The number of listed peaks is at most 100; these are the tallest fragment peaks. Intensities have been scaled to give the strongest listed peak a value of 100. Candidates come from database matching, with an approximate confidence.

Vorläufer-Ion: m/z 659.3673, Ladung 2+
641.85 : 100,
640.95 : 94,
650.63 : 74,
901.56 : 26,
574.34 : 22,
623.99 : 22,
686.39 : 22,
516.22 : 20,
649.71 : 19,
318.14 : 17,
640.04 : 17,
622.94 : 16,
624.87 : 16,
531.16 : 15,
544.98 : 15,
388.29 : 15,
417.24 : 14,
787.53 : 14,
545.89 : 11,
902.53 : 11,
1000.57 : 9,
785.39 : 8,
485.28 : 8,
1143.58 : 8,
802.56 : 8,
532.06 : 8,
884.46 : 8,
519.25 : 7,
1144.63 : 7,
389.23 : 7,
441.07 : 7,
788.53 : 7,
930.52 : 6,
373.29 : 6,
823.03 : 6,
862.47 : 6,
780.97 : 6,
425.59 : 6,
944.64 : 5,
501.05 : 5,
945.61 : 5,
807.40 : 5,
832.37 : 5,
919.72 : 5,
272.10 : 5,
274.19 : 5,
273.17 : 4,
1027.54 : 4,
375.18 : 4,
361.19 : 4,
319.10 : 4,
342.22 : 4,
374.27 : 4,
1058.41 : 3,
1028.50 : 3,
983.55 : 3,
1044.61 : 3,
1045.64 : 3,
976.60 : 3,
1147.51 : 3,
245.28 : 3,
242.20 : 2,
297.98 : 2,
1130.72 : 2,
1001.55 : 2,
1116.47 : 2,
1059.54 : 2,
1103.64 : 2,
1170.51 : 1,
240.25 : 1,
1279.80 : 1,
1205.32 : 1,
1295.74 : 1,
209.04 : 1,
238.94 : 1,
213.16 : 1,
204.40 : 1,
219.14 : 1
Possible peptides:
  AVFVNTGLQNVR | 0.99
PTMs: none
Molecular formula: C58H96N18O17
Error: -0.0 ppm
Bonds covered: 10 of 11
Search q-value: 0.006
From protein: SWI/SNF global transcription activator complex subunit SWP82 (SWP82, P43554)
Neutral mass: 1316.720 Da
Peptide ends: one end was not made by the enzyme
Ion assignments: 274.19 (y2) | 318.14 (b3) | 388.29 (y3) | 417.24 (b4) | 516.22 (y4) | 531.16 (b5) | 574.34 (y10^2+) | 623.99 (y11^2+) | 650.63 (precursor-H2O^2+) | 686.39 (y6) | 785.39 (b8-NH3) | 787.53 (y7) | 788.53 (y7 iso1) | 802.56 (b8) | 884.46 (y8-NH3) | 901.56 (y8) | 902.53 (y8 iso1) | 930.52 (b9) | 983.55 (y9-NH3) | 1000.57 (y9) | 1001.55 (y9 iso1) | 1027.54 (b10-NH3) | 1028.50 (b10-NH3 iso1) | 1044.61 (b10) | 1130.72 (y10-NH3) | 1143.58 (b11) | 1144.63 (b11 iso1) | 1147.51 (y10)

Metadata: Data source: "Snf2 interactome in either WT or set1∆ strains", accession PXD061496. Sample origin: Saccharomyces cerevisiae. Experimental condition: material: Snf2-GFP affinity purification; extract: GFP nanobody pull-down, in-gel trypsin digest. The proteins were cleaved with trypsin. Instrument | Orbitrap Fusion. Fragments were measured at unit resolution, so match them within 0.5 m/z.